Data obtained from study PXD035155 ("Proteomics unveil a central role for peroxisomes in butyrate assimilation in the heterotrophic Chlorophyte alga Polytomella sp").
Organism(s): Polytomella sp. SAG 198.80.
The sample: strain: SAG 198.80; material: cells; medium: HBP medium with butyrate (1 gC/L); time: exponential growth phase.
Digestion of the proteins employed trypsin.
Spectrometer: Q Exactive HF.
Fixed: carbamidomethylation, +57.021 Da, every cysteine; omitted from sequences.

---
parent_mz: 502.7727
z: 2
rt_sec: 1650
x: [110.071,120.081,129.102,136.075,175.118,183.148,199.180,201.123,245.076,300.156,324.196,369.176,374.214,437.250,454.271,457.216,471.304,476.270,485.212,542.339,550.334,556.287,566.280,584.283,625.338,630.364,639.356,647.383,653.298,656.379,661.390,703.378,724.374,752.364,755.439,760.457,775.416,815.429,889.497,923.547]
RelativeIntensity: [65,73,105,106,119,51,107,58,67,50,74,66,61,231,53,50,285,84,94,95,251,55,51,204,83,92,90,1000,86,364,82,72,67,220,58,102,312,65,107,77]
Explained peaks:
y(1) +R	175.118
y(3) +YV	437.250
y(4) +L	550.334
y(5) +P	647.383
y(5)^2	324.196
b(2) +ED	245.076
y(5)-NH3	630.364
imm. Y	136.075
Best candidate: EDLPLYVR (confident, 99%)
Modifications: none
Formula: C46H73N11O14
Monoisotopic mass: 1003.5338 Da
Explained intensity: 36%
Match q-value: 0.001
Protein match: Stalled ribosome sensor GCN1-like HEAT repeats region domain-containing protein (PPAR00522_LOCUS4136, A0A7S0YBW0)
Protein positions: 652-659